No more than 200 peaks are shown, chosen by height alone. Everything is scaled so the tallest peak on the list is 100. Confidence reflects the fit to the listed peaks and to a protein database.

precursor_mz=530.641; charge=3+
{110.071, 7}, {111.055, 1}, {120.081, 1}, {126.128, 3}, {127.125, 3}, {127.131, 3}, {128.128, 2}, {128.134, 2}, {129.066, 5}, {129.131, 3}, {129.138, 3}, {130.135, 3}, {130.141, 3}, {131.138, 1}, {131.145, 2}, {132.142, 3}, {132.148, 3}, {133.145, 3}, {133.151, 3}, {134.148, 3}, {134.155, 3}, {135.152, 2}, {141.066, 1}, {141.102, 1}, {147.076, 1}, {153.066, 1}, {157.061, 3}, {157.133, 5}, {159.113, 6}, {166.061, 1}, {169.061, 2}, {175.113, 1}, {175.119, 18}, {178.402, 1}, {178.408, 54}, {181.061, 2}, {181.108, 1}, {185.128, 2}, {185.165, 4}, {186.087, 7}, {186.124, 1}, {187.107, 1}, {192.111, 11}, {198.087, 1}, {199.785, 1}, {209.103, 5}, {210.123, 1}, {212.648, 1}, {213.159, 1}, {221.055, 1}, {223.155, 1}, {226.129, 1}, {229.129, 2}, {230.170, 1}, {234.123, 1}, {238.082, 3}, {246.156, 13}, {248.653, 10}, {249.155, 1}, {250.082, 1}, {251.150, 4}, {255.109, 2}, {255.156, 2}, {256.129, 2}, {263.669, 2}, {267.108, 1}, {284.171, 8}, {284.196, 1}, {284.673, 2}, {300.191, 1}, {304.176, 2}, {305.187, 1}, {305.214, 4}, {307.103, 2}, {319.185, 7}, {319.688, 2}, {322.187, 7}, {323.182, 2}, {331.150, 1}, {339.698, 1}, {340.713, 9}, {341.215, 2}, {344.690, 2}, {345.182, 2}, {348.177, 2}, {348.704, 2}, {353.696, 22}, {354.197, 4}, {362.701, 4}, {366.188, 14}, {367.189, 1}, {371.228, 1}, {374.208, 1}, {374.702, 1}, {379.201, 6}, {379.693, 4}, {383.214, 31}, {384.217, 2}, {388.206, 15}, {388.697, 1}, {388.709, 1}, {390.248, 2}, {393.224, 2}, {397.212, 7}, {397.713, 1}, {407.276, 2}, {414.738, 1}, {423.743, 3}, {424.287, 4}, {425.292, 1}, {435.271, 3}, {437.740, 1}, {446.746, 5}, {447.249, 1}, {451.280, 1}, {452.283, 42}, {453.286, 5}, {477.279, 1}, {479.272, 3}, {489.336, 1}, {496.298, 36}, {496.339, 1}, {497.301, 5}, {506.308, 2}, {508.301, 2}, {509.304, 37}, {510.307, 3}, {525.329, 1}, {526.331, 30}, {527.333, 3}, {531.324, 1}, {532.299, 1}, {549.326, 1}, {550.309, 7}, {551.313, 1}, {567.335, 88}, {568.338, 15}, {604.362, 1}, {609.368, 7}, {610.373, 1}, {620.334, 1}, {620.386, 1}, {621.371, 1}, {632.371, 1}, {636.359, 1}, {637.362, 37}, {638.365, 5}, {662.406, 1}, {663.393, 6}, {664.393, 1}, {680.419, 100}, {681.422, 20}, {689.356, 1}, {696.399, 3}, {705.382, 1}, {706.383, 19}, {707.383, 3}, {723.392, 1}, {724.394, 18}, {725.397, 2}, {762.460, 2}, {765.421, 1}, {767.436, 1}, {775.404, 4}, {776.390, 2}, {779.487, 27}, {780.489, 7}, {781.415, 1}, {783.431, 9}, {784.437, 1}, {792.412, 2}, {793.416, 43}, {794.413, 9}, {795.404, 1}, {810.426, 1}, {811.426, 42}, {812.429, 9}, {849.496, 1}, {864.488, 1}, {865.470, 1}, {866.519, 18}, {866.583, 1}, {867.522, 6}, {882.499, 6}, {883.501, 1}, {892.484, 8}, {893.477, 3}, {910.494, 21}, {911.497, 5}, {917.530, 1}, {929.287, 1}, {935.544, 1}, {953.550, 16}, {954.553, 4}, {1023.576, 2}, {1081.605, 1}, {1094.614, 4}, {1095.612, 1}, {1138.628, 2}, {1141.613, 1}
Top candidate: (tmtpro)-FGQSSVLAIHAR
Estimated confidence: 99%
Chemical formula: C65[13C]7H117N19[15N]2O19; Calculated mass: 1588.9010 Da; Explained intensity: 78%; Protein: Zinc finger protein 768 (ZNF768, Q9H5H4)
Ion assignments:
- y6, 680.419
- y5, 567.335
- b5-H2O, 793.416
- b5, 811.426
- b1, 452.283
- b2, 509.304
- b3, 637.362
- y4, 496.298
- y3, 383.214
- y7, 779.487
- b6, 910.494
- y6 isotope, 681.422
- b4-H2O, 706.383
- b4, 724.394
- y1, 175.119
- y8, 866.519
- y9, 953.550
- y5 isotope, 568.338
- y3-NH3, 366.188
- y2, 246.156
- y3^2, 192.111
- y4^2, 248.653
- b5-H2O isotope, 794.413
- y6^2, 340.713
- b5 isotope, 812.429
- a5, 783.431
- b6-H2O, 892.484
- y5^2, 284.171
- immonium H, 110.071
- int(AIH), 322.187
- y5-NH3, 550.309
- a3, 609.368
- y7 isotope, 780.489
- int(GQ), 186.087
- y6-NH3, 663.393
- a6, 882.499
- int(SV-CO), 159.113
- y8 isotope, 867.522
- y4 isotope, 497.301
- b6 isotope, 911.497
- int(LA-CO), 157.133
- int(HA), 209.103
- b3 isotope, 638.365
- b1 isotope, 453.286
- y9 isotope, 954.553
- whole tag, 305.214
- int(IH), 251.150
- b8, 1094.614
- a1, 424.287
- int(VL-CO), 185.165
- y4-NH3, 479.272
- a4, 696.399
- tag reporter, 130.141
- b4-H2O isotope, 707.383
- tag reporter, 134.155
- int(LAIH), 435.271
- b2 isotope, 510.307
- tag reporter, 133.145
- tag reporter, 127.125
- tag reporter, 127.131
- tag reporter, 129.138
- tag reporter, 129.131
- tag reporter, 133.151
- tag reporter, 132.142
- tag reporter, 134.148
- tag reporter, 130.135
- tag reporter, 126.128
- tag reporter, 132.148
- tag reporter, 131.145
- b4 isotope, 725.397
- b7, 1023.576
- int(AIHA), 393.224
- y7^2, 390.248
- tag reporter, 135.152
- tag reporter, 128.128
- int(LA), 185.128
- y3 isotope, 384.217
- y11, 1138.628
- y7-NH3, 762.460
- y5^2 isotope, 284.673
- y6^2 isotope, 341.215
- y2-NH3, 229.129
- tag reporter, 128.134
- tag reporter, 131.138
- immonium F, 120.081
- int(VL), 213.159
- int(VLA), 284.196
- int(HA-CO), 181.108
- a5 isotope, 784.437
- a6 isotope, 883.501
- int(SVLA), 371.228
- y9-H2O, 935.544
- y8-NH3, 849.496
- y10-H2O^2, 532.299
- y5-NH3 isotope, 551.313
- y4^2 isotope, 249.155
- int(SVL), 300.191
- y6-NH3 isotope, 664.393
- a3 isotope, 610.373
- b8 isotope, 1095.612
- a1 isotope, 425.292
- y3-NH3 isotope, 367.189
- y10, 1081.605
- int(SV), 187.107
- y9^2, 477.279
- int(IH-CO), 223.155
- b3-NH3, 620.334

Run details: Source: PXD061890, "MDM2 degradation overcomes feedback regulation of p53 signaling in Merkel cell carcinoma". The sample was prepared from Homo sapiens. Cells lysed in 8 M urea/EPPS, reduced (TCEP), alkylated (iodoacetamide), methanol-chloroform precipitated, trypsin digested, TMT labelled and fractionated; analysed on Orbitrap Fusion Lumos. The proteins underwent trypsin digestion. The fragmentation method was HCD, and the measurements were made on Orbitrap Fusion Lumos.